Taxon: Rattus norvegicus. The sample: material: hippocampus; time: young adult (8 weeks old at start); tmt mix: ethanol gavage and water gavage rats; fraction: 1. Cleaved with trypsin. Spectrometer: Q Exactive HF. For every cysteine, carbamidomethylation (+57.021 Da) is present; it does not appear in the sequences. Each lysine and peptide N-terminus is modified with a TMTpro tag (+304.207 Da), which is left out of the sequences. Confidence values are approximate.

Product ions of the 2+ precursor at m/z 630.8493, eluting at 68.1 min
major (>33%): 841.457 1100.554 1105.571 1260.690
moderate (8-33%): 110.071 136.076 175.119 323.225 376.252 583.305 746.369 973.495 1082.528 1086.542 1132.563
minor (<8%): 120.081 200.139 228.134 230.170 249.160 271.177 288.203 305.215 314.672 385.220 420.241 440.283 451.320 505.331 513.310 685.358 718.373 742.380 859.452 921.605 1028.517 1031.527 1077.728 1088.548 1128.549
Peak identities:
imm(Y): 136.076
y1: 175.119
y2-NH3: 271.177
y2: 288.203
intact tag: 305.215
y3-NH3: 385.220
b1: 420.241
b2: 583.305
a3: 718.373
b3: 746.369
y6: 841.457
b4: 859.452
b5: 973.495
precursor: 1260.690
Best hit: DYYINIR (prob. 99%)
Theoretical neutral mass: 1259.6835 Da
Intensity explained: 39%
Bonds covered: 6 of 6
Organism: Rattus norvegicus
Order not shown by the fragments: none